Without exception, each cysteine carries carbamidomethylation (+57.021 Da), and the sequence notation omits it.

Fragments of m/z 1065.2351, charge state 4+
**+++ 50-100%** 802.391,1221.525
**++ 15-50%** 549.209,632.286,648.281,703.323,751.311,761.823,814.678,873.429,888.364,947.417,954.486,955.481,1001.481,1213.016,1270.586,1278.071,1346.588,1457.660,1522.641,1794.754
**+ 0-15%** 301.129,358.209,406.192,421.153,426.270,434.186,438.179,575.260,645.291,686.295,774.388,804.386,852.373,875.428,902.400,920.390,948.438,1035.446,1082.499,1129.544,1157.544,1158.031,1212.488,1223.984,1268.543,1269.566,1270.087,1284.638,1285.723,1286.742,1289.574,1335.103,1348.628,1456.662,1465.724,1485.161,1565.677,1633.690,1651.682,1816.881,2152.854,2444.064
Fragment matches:
b2	301.129
internal-PFL	358.209
y4	406.192
internal-PCY	421.153
internal-PCYQ	549.209
b5	632.286
b11++	645.291
internal-PCYQV	648.281
b6	703.323
y7	751.311
y14++	761.823
b7	802.391
y22+++	814.678
y23+++	852.373
b8	873.429
y8	888.364
y18++	947.417
b9	1001.481
y9	1035.446
b10	1129.544
y22-NH3++	1213.016
y22++	1221.525
y23-NH3++	1269.566
y23++	1278.071
b11	1289.574
b12	1346.588
y26++	1456.662
y27++	1485.161
y14	1522.641
y15-NH3	1633.690
y17	1794.754
b16	1816.881
Likeliest peptide: HYTMVAVAQQCGPFLLPCYQVGSQPSTAMFHSEEN(deam)GSK (good)
Mods: deamidation on N35; Calculated mass: 4256.9064 Da; Matched intensity: 69%; Bond coverage: 18 of 37; Protein: Transformation/transcription domain-associated protein (TRRAP, Q9Y4A5); Organism: Homo sapiens; Observed mass: 4256.911 Da

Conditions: Sample source (organism): Homo sapiens. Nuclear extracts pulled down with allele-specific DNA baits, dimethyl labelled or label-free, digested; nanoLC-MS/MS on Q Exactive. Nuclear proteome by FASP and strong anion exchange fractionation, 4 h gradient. Experimental condition: strain: LoVo. The sample was digested using trypsin. Acquired with HCD fragmentation.